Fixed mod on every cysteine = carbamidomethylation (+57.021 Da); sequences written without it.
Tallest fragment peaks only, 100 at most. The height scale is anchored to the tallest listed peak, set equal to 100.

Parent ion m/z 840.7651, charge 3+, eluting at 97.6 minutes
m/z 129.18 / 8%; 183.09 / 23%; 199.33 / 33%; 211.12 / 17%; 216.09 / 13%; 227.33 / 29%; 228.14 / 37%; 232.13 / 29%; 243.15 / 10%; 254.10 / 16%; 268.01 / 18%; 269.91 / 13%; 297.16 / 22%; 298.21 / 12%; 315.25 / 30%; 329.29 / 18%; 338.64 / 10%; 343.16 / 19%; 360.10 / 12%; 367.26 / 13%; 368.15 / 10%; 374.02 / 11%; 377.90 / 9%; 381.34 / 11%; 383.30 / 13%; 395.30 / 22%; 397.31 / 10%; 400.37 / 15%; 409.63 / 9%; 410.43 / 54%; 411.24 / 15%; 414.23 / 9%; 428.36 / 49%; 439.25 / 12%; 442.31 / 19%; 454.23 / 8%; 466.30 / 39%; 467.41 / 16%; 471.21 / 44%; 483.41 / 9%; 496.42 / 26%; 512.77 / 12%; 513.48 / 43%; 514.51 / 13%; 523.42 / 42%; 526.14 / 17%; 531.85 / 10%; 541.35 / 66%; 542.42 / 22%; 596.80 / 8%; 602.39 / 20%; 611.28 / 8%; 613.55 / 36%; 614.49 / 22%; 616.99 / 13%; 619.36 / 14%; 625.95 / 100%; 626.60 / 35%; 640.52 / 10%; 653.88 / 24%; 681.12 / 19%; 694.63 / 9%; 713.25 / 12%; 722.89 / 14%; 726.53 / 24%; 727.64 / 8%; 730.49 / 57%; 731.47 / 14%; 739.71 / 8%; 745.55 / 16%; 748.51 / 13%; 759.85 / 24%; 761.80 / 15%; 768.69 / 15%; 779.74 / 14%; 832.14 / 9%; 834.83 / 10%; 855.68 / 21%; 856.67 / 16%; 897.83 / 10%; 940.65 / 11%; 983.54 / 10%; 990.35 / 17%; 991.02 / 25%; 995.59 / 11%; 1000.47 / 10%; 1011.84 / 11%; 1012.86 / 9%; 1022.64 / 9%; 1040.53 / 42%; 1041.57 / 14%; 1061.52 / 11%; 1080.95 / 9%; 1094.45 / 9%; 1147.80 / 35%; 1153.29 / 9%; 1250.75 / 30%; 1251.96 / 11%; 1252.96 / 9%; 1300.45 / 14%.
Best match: LISAGVPMNQMQPLGQELFAYGR
Assignment confidence: confident, 99%
Chemical formula: C112H178N30O32S2
Monoisotopic mass: 2519.2665 Da
Intensity explained: 35%
Cleavages seen: 12 of 22
Residues whose order the peaks leave open: S3-G5, P7-Q12, P13-L14, G22-R23
Interpreted peaks:
a(2)+ 199.33
b(2)+ 227.33
y(2)+ 232.13
b(4)-H2O+ 367.26
y(3)+ 395.30
y(7)++ 428.36
b(5)+ 442.31
y(4)+ 466.30
y(4)+ isotope 467.41
b(6)-H2O+ 523.42
b(6)+ 541.35
b(6)+ isotope 542.42
y(5)+ 613.55
y(11)++ 625.95
y(6)+ 726.53
y(6)+ isotope 727.64
y(8)+ 983.54
y(9)+ 1040.53
y(9)+ isotope 1041.57
y(21)++ 1147.80
y(11)+ 1250.75

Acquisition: Source species: Methylorubrum extorquens PA1. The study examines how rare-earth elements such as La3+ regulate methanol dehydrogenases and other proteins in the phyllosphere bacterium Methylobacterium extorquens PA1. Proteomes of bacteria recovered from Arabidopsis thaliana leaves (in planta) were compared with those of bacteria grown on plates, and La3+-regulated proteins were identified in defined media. Conditions of this sample: strain: PA1; material: bacterial cells. Proteolytic enzyme: trypsin. The spectra come from Orbitrap Fusion, and fragmentation was by HCD. Low-resolution MS/MS; allow 0.5 m/z on fragment masses.